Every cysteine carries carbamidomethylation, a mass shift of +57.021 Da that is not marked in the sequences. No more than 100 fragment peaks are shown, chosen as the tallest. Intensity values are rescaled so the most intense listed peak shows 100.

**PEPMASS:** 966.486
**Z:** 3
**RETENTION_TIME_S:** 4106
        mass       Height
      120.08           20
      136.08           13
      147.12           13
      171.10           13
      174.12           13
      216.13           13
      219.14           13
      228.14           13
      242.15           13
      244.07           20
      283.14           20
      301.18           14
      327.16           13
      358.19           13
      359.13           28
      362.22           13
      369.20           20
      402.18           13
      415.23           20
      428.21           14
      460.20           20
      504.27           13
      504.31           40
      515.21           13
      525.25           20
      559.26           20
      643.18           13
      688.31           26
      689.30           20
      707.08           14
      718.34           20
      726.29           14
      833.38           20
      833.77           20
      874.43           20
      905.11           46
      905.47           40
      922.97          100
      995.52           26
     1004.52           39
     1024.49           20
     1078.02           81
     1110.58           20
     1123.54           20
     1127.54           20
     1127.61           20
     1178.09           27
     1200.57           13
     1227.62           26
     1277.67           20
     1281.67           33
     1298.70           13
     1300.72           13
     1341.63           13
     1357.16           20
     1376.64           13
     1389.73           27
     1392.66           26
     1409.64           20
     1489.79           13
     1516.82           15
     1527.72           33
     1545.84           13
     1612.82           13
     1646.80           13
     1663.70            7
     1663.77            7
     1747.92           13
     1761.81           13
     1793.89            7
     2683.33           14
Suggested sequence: AIPTCTVFYPSDGVSTERAVELAANTK (strong, 90%)
PTMs: only the fixed ones
Formula: C126H201N33O43S
Calculated mass: 2896.4277 Da
Intensity explained: 33%
Bonds covered: 10 of 26
Ion assignments: y18 2+ at 922.97, y20 2+ at 1078.02, y25 3+ at 905.11, y19 2+ at 1004.52, y22 2+ at 1178.09, y13 at 1389.73, imm(F) at 120.08, y4-H2O at 415.23, b5-H2O at 525.25, y17 2+ at 874.43, y25 2+ at 1357.16, b13 at 1409.64, y5 at 504.27, imm(Y) at 136.08, y15 at 1545.84

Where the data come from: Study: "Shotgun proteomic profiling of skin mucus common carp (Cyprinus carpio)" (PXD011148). Source organism: Cyprinus carpio. Cleaved with trypsin. Acquisition was done on TripleTOF 5600.